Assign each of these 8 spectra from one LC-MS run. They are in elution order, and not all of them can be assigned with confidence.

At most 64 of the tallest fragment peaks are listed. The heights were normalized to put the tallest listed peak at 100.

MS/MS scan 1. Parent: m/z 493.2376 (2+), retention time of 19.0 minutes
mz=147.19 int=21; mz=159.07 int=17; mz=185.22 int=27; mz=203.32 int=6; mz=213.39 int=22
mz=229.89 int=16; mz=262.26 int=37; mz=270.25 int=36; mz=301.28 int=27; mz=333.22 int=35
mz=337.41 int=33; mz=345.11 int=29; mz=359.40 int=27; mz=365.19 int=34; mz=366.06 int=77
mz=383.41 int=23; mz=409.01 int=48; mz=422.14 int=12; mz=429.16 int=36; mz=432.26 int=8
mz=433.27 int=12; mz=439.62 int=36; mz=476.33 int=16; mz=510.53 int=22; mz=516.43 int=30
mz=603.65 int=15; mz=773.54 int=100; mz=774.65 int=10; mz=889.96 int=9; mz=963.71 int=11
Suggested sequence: PDGIPM[Oxidation]PDK (confidence 0.99)
Organism: Mus musculus
Measured neutral mass: 984.461 Da
Labelled peaks: y1 (147.19); y2 (262.26); y3 (359.40); y5 (603.65); y7 (773.54); b2 (213.39); b3 (270.25); b4 (383.41); a2 (185.22); y7 iso1 (774.65)

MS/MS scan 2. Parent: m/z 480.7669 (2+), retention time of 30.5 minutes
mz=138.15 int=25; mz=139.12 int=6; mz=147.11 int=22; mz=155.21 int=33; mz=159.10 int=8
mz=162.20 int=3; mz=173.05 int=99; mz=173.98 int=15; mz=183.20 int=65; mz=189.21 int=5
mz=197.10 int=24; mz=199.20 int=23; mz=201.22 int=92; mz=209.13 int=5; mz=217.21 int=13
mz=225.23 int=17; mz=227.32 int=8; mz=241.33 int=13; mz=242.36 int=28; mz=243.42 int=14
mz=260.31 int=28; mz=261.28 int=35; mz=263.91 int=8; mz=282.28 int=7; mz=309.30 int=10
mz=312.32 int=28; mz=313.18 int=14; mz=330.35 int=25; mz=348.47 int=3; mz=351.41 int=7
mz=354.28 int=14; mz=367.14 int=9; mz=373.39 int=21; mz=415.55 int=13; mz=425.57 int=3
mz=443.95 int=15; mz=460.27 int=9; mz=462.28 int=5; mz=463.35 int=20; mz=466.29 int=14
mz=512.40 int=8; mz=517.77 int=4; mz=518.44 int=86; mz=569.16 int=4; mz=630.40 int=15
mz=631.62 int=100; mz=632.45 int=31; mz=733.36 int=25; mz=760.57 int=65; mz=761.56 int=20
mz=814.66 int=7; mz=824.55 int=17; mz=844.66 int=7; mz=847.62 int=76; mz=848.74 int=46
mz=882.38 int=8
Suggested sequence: LSELEEIK (confidence 0.99)
Organism: Mus musculus
Measured neutral mass: 959.519 Da
Labelled peaks: y1 (147.11); y2 (260.31); y4 (518.44); y5 (631.62); y6 (760.57); y7 (847.62); b2 (201.22); b3 (330.35); b7 (814.66); y2-H2O (242.36); b2-H2O (183.20); b3-H2O (312.32); y5 iso1 (632.45); y6 iso1 (761.56); y7 iso1 (848.74)

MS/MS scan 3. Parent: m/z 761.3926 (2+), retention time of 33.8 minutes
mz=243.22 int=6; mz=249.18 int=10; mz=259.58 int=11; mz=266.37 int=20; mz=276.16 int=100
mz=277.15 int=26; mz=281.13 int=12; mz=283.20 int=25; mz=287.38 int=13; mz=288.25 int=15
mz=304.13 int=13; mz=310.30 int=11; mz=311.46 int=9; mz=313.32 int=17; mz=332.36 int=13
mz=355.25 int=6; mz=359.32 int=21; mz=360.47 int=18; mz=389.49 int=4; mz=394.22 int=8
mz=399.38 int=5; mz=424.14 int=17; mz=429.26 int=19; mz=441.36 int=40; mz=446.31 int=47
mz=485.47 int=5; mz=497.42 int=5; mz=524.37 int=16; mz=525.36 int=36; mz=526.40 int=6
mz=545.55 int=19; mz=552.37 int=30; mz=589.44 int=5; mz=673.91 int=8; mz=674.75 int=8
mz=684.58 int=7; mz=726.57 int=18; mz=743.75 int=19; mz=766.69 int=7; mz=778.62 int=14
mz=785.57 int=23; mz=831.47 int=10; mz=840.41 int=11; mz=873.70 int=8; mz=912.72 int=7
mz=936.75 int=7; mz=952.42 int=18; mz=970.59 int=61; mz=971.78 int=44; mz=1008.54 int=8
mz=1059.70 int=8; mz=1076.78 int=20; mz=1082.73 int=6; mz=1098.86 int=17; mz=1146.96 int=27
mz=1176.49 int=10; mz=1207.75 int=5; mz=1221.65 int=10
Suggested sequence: YLM[Oxidation]QPSLQVNQGK (confidence 0.99)
Organism: Mus musculus
Measured neutral mass: 1520.771 Da
Labelled peaks: y3 (332.36); y4 (446.31); y5 (545.55); y8 (873.70); y9 (970.59); y10 (1098.86); b3 (424.14); b4 (552.37); b9 (1076.78); y4-NH3 (429.26); b7-H2O (831.47); b9-NH3 (1059.70); a2 (249.18); a4 (524.37); y9 iso1 (971.78)

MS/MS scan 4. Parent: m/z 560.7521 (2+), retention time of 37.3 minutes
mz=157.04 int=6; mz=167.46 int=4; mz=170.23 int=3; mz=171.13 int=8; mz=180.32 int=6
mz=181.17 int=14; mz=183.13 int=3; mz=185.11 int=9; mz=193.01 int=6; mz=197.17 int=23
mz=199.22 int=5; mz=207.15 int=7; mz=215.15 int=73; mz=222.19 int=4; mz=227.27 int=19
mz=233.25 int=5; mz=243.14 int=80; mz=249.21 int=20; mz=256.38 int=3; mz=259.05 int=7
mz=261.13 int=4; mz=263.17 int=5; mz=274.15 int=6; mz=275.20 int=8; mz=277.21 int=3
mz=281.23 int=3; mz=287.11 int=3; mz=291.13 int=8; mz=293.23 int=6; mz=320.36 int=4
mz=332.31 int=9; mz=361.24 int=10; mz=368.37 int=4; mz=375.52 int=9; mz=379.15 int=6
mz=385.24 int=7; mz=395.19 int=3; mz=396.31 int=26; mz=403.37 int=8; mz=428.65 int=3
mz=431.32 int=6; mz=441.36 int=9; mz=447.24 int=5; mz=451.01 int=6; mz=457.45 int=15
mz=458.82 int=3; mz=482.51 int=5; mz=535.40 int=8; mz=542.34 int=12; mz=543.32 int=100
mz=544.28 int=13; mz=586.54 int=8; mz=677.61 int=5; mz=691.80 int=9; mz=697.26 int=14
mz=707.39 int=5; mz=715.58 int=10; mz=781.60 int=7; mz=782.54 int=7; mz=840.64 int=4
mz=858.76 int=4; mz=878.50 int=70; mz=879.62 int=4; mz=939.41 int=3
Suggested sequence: LEYEEHGPF (confidence 0.98)
Organism: Mus musculus
Measured neutral mass: 1119.490 Da
Labelled peaks: y3 (320.36); y4 (457.45); y5 (586.54); y6 (715.58); y7 (878.50); b2 (243.14); b4 (535.40); b7-H2O (840.64); a2 (215.15); y7 iso1 (879.62)

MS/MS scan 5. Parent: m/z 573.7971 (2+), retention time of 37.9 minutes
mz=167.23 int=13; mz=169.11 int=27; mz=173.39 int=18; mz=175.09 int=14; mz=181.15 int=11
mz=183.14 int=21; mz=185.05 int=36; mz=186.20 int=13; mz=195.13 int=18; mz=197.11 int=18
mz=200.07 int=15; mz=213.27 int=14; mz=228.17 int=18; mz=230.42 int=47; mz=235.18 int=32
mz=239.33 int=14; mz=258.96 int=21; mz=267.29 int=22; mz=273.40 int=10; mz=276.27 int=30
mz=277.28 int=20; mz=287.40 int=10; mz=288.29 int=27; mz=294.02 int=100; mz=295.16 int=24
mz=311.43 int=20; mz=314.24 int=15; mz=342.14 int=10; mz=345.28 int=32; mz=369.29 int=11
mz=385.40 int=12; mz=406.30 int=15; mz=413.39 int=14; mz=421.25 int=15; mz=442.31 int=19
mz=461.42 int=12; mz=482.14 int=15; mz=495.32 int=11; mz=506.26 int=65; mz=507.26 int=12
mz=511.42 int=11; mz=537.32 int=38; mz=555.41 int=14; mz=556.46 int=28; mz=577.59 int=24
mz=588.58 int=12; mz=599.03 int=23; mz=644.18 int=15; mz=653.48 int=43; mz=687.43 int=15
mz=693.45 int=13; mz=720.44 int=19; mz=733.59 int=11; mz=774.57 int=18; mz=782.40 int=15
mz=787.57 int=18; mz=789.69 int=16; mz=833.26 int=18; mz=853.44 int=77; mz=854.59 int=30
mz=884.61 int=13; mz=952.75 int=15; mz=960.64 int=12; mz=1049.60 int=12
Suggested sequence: PPVPDFTVM[Oxidation]K (confidence 0.95)
Organism: Mus musculus
Measured neutral mass: 1145.580 Da
Labelled peaks: y7 (853.44); y9 (1049.60); b2 (195.13); b5 (506.26); b6 (653.48); a2 (167.23); y2-H2O or b3-H2O (276.27); y2 or b3 (294.02); b5 iso1 (507.26); y7 iso1 (854.59)

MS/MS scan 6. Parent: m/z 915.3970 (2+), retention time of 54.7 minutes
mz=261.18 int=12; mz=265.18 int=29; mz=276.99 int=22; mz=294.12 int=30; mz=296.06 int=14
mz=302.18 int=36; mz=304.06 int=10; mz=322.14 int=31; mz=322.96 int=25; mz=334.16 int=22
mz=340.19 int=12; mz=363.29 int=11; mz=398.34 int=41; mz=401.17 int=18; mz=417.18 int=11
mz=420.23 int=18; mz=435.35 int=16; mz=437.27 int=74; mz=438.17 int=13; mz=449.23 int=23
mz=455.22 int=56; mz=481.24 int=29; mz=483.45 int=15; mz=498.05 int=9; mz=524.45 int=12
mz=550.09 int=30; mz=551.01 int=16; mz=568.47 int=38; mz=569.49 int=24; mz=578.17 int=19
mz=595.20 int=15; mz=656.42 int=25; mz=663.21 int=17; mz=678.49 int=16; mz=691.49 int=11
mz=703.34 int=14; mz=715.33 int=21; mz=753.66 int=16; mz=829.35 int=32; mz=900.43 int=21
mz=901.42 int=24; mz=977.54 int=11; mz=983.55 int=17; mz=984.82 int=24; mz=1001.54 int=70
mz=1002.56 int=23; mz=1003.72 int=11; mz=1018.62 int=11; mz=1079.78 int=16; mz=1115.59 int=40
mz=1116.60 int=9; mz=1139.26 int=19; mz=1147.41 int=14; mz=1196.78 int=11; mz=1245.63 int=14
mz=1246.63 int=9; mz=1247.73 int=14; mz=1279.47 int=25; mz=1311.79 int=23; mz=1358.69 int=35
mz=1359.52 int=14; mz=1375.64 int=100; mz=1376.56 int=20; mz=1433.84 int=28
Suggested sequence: LDWSHNFTNM[Oxidation]LGYTD (confidence 0.99)
Measured neutral mass: 1828.779 Da
Labelled peaks: y3 (398.34); y4 (455.22); y5 (568.47); y6 (715.33); y7 (829.35); b6 (753.66); b7 (900.43); b8 (1001.54); b9 (1115.59); b11 (1375.64); y4-H2O (437.27); b8-H2O (983.55); b10-NH3 (1245.63); b11-NH3 (1358.69); y4-H2O iso1 (438.17); b8 iso1 (1002.56); b9 iso1 (1116.60); b10-NH3 iso1 (1246.63); b11-NH3 iso1 (1359.52); b11 iso1 (1376.56)

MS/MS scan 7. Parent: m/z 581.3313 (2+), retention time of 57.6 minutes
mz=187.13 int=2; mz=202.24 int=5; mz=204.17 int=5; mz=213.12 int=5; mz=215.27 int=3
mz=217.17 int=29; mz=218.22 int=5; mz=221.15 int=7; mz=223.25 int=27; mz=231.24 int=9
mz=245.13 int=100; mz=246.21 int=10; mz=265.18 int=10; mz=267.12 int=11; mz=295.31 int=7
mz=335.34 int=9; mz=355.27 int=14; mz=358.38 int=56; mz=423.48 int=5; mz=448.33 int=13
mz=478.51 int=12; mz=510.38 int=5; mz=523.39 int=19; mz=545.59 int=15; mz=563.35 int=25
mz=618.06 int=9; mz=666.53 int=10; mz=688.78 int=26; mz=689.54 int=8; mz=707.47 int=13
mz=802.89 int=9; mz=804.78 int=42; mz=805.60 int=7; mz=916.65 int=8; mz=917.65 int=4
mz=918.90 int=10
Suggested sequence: PFLGSDISVVK (confidence 0.50)
Measured neutral mass: 1160.648 Da
Labelled peaks: y5 (545.59); y8 (804.78); b2 (245.13); b3 (358.38); b9 (916.65); a2 (217.17); y8 iso1 (805.60)

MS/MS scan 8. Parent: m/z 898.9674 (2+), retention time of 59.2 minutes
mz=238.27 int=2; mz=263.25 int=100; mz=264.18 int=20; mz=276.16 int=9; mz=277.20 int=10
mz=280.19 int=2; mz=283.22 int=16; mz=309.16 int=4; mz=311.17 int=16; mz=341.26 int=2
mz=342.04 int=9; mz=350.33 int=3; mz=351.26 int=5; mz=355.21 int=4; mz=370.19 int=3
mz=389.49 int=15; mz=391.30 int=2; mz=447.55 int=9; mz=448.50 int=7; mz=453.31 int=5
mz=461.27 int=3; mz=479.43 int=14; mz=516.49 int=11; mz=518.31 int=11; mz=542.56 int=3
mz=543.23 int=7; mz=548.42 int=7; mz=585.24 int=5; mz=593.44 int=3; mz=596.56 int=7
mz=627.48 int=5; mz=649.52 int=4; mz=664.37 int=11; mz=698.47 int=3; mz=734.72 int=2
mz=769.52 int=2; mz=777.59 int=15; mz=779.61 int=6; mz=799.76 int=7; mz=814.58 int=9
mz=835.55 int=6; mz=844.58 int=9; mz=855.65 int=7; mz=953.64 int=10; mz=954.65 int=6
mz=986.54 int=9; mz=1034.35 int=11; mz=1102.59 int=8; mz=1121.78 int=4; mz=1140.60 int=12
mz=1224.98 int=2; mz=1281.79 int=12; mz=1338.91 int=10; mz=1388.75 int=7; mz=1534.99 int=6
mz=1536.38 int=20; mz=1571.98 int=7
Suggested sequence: KPSGLGSYYGTIGGPVPF (confidence 0.75)
Measured neutral mass: 1795.920 Da
Labelled peaks: y2 (263.25); y5 (516.49); y9 (844.58); y16 (1571.98); b4 (370.19); b7 (627.48); b9 (953.64); b13 (1281.79); b14 (1338.91); b16 (1534.99); y8-H2O (769.52); b9 iso1 (954.65)

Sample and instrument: Source organism: Mus musculus. The study asks how loss of protamine 2 causes secondary sperm defects in mice. Epididymal sperm proteomes of Prm2-deficient, heterozygous and wild-type males were compared by label-free quantitative proteomics. For digestion, trypsin was used. The mass spectrometer used was LTQ Orbitrap Elite, with CID as the fragmentation method. Expect fragment mass errors of up to 0.5 m/z.